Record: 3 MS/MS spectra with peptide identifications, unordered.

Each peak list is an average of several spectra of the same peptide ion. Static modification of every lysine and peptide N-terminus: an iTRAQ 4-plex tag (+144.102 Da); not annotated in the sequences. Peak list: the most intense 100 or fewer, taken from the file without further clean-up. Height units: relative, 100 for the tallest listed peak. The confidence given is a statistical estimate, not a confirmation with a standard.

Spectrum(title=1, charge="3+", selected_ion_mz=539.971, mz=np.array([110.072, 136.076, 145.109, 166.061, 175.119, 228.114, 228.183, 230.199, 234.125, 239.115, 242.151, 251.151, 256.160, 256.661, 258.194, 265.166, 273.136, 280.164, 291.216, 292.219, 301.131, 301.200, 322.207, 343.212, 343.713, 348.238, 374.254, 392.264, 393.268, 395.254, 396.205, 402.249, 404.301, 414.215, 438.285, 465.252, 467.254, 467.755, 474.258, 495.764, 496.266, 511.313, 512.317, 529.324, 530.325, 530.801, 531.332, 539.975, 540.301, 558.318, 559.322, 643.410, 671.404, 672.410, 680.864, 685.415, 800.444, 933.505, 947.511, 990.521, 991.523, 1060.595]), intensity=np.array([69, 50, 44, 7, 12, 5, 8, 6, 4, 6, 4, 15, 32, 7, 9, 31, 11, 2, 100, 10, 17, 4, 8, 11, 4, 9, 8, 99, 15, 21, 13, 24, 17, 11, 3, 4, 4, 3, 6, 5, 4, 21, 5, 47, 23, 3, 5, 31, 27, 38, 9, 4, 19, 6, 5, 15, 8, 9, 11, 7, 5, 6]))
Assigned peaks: 291.216 (y1 +K), 392.264 (y2 +T), 529.324 (y3 +H), 265.166 (y3²⁺), 685.415 (y5 +GV), 343.212 (y5²⁺), 800.444 (y6 +D), 947.511 (y7 +F), 474.258 (y7²⁺), 1060.595 (y8 +I), 530.801 (y8²⁺), 680.864 (y10²⁺ +HY), 258.194 (b1 +L), 395.254 (b2 +H), 558.318 (b3 +Y), 671.404 (b4 +I), 933.505 (b6 +FD), 467.254 (b6²⁺), 990.521 (b7 +G), 495.764 (b7²⁺), 374.254 (y2-H2O), 511.313 (y3-H2O), 256.160 (y3-H2O²⁺), 465.252 (y7-H2O²⁺), 230.199 (a1), 643.410 (a4), 539.975 (precursor³⁺), 239.115 (int HT), 273.136 (int HY-CO), 301.131 (int HY), 414.215 (int HYI), 110.072 (Imm-H), 136.076 (Imm-Y), 145.109 (tag ion), 256.661 (y3-H2O²⁺ isotope), 292.219 (y1 isotope), 343.713 (y5²⁺ isotope), 393.268 (y2 isotope), 467.755 (b6²⁺ isotope), 496.266 (b7²⁺ isotope), 512.317 (y3-H2O isotope), 530.325 (y3 isotope), 531.332 (y3 2nd isotope), 540.301 (precursor³⁺ isotope), 559.322 (b3 isotope), 672.410 (b4 isotope), 991.523 (b7 isotope)
Peptide: LHYIFDGVHTK
P(correct): 99%
Modified residues: only the fixed ones
Explained intensity: 87%

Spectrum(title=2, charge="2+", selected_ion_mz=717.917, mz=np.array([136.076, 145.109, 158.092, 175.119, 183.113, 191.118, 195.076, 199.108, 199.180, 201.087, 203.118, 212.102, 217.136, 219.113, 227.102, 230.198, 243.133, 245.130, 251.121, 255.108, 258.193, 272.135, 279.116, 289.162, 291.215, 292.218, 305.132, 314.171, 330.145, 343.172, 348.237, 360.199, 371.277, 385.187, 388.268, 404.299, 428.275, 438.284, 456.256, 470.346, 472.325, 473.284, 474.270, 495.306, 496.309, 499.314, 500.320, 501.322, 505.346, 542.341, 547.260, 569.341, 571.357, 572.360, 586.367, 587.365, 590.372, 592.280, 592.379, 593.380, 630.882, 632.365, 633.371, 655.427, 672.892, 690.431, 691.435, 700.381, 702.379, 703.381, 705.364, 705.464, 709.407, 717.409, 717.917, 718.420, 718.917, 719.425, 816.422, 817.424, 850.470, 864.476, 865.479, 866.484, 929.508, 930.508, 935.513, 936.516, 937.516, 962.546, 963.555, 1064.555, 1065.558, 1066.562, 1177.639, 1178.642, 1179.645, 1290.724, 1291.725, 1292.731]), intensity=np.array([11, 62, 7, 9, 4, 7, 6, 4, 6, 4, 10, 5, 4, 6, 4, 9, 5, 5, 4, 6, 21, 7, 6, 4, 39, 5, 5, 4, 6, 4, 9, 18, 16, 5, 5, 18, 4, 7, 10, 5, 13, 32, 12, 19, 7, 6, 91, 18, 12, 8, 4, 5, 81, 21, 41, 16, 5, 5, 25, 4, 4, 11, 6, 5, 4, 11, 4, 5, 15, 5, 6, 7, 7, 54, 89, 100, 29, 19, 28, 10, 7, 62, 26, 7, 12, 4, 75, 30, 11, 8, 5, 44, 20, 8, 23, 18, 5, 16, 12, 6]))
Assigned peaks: 175.119 (y1 +R), 289.162 (y2 +N), 360.199 (y3 +A), 473.284 (y4 +L), 586.367 (y5 +L), 864.476 (y7 +FM), 935.513 (y8 +A), 1064.555 (y9 +E), 1177.639 (y10 +I), 258.193 (b1 +L), 371.277 (b2 +I), 500.320 (b3 +E), 571.357 (b4 +A), 962.546 (b7 +FML), 158.092 (y1-NH3), 272.135 (y2-NH3), 343.172 (y3-NH3), 456.256 (y4-NH3), 569.341 (y5-NH3), 700.381 (y6-NH3), 230.198 (a1), 472.325 (a3), 709.407 (precursor-NH3²⁺), 717.917 (precursor²⁺), 191.118 (int AF-CO), 201.087 (int EA), 217.136 (int ML-CO), 219.113 (int AF), 243.133 (int IE), 245.130 (int ML), 251.121 (int FM-CO), 279.116 (int FM), 314.171 (int IEA), 145.109 (tag ion), 501.322 (b3 isotope), 572.360 (b4 isotope), 587.365 (y5 isotope), 718.420 (precursor²⁺ isotope), 718.917 (precursor²⁺ 2nd isotope), 719.425 (precursor²⁺ 3rd isotope), 865.479 (y7 isotope), 866.484 (y7 2nd isotope), 936.516 (y8 isotope), 937.516 (y8 2nd isotope), 963.555 (b7 isotope), 1065.558 (y9 isotope), 1066.562 (y9 2nd isotope), 1178.642 (y10 isotope), 1179.645 (y10 2nd isotope)
Peptide: LIEAFMLLANR
P(correct): 99%
Modified residues: only the fixed ones
Explained intensity: 69%

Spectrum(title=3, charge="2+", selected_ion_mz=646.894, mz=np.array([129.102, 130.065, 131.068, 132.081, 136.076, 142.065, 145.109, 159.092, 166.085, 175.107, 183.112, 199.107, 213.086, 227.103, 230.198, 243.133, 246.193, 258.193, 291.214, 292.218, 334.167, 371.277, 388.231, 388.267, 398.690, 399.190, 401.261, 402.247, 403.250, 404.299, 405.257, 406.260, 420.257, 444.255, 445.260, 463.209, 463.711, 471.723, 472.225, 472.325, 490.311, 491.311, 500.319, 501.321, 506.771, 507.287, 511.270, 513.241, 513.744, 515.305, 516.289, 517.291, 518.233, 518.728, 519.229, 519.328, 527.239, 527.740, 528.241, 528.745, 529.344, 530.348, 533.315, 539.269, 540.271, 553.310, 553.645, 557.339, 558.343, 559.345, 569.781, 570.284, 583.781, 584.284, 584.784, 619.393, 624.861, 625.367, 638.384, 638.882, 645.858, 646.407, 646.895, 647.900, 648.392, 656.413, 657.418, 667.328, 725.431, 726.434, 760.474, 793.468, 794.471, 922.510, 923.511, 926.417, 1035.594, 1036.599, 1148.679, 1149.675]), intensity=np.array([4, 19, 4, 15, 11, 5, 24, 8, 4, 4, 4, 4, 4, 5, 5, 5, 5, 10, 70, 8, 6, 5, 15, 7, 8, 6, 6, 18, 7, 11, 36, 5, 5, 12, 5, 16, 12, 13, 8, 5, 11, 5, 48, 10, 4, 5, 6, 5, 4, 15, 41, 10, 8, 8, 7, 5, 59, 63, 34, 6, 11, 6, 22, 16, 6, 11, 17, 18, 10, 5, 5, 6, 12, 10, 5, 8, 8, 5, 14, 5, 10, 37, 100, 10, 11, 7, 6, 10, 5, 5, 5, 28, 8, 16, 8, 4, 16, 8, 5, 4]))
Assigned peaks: 291.214 (y1 +K), 405.257 (y2 +N), 533.315 (y3 +Q), 793.468 (y5 +FI), 922.510 (y6 +E), 1035.594 (y7 +L), 258.193 (b1 +I), 371.277 (b2 +L), 500.319 (b3 +E), 760.474 (b5 +FI), 388.231 (y2-NH3), 515.305 (y3-H2O), 516.289 (y3-NH3), 230.198 (a1), 472.325 (a3), 638.384 (precursor-NH3²⁺), 646.895 (precursor²⁺), 145.109 (tag ion), 292.218 (y1 isotope), 406.260 (y2 isotope), 501.321 (b3 isotope), 517.291 (y3-NH3 isotope), 638.882 (precursor-NH3²⁺ isotope), 794.471 (y5 isotope), 923.511 (y6 isotope), 1036.599 (y7 isotope)
Peptide: ILEFIQNK
P(correct): 99%
Modified residues: only the fixed ones
Explained intensity: 42%

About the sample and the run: Taxonomy: Plasmodium falciparum. Fragmented using HCD.